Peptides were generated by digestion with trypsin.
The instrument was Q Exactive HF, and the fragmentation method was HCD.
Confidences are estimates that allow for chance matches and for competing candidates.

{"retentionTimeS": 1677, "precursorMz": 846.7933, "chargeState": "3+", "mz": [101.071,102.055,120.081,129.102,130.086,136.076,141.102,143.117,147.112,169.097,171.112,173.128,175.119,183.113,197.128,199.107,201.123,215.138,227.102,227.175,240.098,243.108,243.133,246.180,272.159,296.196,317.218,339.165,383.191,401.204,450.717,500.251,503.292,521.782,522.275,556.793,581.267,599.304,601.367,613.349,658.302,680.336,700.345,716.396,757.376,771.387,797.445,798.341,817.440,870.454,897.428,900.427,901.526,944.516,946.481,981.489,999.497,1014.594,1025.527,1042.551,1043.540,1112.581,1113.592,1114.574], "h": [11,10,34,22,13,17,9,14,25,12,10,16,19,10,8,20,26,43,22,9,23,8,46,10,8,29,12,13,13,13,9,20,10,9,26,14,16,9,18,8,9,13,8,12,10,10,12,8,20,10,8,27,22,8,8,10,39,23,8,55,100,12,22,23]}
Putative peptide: IESAIDAAEVILSLAPETNGQVAVK - confident, 99%
Modified residues: none
Formula: C111H188N28O39
Share of listed intensity explained: 39%
Neutral mass: 2537.358 Da
Stretches of unproven order: I1-E2, S3-A4, I5-A7, L12-L14, P16-N19, G20-V22
Labelled peaks:
imm. Q 101.071
imm. E 102.055
y1-H2O 129.102
y1-NH3 130.086
y1 147.112
a2 215.138
b2 243.133
y2 246.180
int SAI 272.159
y3 317.218
b4-H2O 383.191
b4 401.204
y10^2 521.782
y6 601.367
b7 700.345
b8 771.387
b9 900.427
b10-H2O 981.489
b10 999.497
y10-NH3 1025.527
y10 1042.551
b11 1112.581
y11 1113.592